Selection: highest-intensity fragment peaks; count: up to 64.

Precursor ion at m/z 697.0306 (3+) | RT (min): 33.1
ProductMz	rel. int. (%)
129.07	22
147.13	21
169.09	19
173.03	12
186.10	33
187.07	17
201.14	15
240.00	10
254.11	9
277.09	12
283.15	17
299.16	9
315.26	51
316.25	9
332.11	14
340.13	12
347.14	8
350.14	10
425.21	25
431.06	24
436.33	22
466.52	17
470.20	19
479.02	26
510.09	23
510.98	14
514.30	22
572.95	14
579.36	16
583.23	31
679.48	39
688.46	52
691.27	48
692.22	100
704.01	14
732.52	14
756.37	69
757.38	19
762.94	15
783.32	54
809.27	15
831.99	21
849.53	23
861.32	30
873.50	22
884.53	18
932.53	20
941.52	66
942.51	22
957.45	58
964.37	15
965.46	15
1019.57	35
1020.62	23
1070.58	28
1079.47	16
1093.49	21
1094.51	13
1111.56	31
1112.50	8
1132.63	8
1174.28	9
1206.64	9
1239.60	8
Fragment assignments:
y1 +K 147.13
y3 +AE 347.14
y7 732.52
y8 +E 861.32
y9 +A 932.53
y10 +S 1019.57
y11 +I 1132.63
b4 470.20
b6^2 +TQ 350.14
b8 +EE 957.45
b9 +I 1070.58
b10^2 +S 579.36
b12^2 +AE 679.48
a1 or y1-18 129.07
precursor-18^3 691.27
y10 iso1 1020.62
Proposed sequence: RLAETQEEISAEVSAKAEK - 0.99
Modified residues: none | Precursor mass error: +0.0 ppm | Source protein: Putative RNA-binding protein Luc7-like 1 (Luc7l, Q9CYI4) | Protein's organism: Mus musculus | Neutral mass: 2088.070 Da | Residues whose order the peaks leave open: R1-E4, T5-Q6, V13-K16, A17-E18

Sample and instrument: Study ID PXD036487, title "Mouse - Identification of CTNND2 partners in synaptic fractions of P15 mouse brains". Sampled organism(s): Mus musculus. Conditions of this sample: strain: Swiss; material: brain synaptic membrane fraction; time: postnatal day 15. Enzyme used for proteolysis: trypsin. The spectra come from Orbitrap Fusion, and fragmentation was by HCD. Low-resolution MS/MS; allow 0.5 m/z on fragment masses.